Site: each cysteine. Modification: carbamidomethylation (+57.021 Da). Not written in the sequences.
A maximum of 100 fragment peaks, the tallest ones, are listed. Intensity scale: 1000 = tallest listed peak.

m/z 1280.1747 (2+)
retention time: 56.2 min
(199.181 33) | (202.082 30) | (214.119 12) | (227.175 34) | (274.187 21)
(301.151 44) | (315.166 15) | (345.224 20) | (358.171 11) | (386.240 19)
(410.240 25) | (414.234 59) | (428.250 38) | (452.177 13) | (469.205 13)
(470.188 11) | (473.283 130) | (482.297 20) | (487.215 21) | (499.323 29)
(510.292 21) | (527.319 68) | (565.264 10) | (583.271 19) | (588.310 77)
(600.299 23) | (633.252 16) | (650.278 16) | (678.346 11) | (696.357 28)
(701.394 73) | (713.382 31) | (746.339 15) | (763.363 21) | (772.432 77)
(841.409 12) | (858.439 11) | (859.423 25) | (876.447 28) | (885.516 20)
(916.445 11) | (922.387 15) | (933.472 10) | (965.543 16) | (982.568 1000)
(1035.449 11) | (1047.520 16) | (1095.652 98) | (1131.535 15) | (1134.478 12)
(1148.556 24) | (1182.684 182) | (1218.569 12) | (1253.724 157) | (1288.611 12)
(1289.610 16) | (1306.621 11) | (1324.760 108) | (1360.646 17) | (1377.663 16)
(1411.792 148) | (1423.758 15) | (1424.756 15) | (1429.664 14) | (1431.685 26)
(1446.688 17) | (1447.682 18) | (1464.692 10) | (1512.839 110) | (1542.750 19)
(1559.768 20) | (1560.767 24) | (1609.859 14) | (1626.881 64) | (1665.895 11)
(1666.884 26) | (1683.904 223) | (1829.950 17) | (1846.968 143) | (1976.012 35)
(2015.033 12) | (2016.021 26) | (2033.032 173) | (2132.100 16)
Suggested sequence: IISNVGEYGNTSAASIPLALDQAVR (very strong, 99%)
PTMs: none
Calculated monoisotopic mass: 2558.3340 Da
Mass error: +0.3 ppm
Share of listed intensity explained: 91%
Bonds covered: 21 of 24
Taxon: Synechocystis sp.
Matched peaks: y9 at 982.57, y17 at 1683.90, y11 at 1182.68, y20 at 2033.03, y12 at 1253.72, y14 at 1411.79, y18 at 1846.97, y4 at 473.28, y15 at 1512.84, y13 at 1324.76, y10 at 1095.65, y5 at 588.31, y7 at 772.43, y6 at 701.39, b5 at 527.32, y16 at 1626.88, int. ISNV at 414.23, int. SNV at 301.15, b4 at 428.25, y19 at 1976.01, b2 at 227.18, a2 at 199.18, b7 at 713.38, int. SN at 202.08, a5 at 499.32, b7-NH3 at 696.36, b8 at 876.45, y17-NH3 at 1666.88, y20-NH3 at 2016.02, b8-NH3 at 859.42, b4-H2O at 410.24, b16-NH3 at 1560.77, b11 at 1148.56, b5-NH3 at 510.29, y2 at 274.19, b16-H2O at 1559.77, y3 at 345.22, y8 at 885.52, b15-NH3 at 1447.68, b15-H2O at 1446.69, y18-NH3 at 1829.95, b14-NH3 at 1360.65, y21 at 2132.10, b14 at 1377.66, b13-NH3 at 1289.61, y9-NH3 at 965.54, b10 at 1047.52, int. ISN at 315.17, b11-NH3 at 1131.54, y16-NH3 at 1609.86, b13-H2O at 1288.61, b12-NH3 at 1218.57, y20-H2O at 2015.03, int. NV at 214.12, int. SNVG at 358.17, b8-H2O at 858.44, b13 at 1306.62, b9-NH3 at 916.45, y17-H2O at 1665.90, b9 at 933.47, b15 at 1464.69

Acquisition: Organism(s): Synechocystis sp. PCC 6803 substr. GT-I. Recorded for this sample: strain: PCC 6803 substrain GT-I; material: cells; medium: BG-11; setting: turbidostat photobioreactor, artificial day-night light regime, 7% CO2. Cleaved with trypsin. Acquisition details: instrument Q Exactive HF, fragmentation HCD.